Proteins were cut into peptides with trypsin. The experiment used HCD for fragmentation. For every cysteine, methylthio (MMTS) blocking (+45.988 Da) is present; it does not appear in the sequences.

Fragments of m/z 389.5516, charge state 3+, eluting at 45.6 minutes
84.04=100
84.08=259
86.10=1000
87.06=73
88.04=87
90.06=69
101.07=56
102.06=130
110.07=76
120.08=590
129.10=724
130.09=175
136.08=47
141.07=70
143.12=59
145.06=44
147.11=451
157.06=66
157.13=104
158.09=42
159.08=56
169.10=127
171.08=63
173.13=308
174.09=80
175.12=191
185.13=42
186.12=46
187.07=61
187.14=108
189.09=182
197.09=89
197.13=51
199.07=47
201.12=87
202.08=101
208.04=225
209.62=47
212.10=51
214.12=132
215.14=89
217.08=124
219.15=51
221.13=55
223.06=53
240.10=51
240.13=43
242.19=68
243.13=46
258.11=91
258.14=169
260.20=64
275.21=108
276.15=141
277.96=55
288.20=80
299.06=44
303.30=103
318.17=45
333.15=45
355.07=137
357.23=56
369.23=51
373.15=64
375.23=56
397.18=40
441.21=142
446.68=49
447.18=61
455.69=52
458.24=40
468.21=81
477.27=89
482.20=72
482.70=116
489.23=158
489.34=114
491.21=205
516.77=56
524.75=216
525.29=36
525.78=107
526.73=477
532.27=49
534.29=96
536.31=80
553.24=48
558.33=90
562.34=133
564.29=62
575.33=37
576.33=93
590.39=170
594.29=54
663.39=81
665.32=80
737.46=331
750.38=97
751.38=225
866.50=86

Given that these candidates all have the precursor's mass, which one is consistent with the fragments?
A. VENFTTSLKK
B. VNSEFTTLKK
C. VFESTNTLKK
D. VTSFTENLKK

Choice B, VNSEFTTLKK.

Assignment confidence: 0.99
Labelled peaks:
ion	m/z
imm(E-H2O)	84.04
imm(K-NH3)	84.08
imm(L/I)	86.10
imm(N)	87.06
imm(E)	102.06
imm(F)	120.08
y(1)-H2O+	129.10
y(1)-NH3+	130.09
y(1)+	147.11
a(2)+	186.12
b(2)-NH3+	197.09
b(2)+	214.12
y(2)+	275.21
y(6)++	369.23
y(8)++	477.27
y(4)+	489.34
y(9)-H2O++	525.29
y(9)-NH3++	525.78
y(9)++	534.29
y(5)+	590.39
y(6)+	737.46
y(7)+	866.50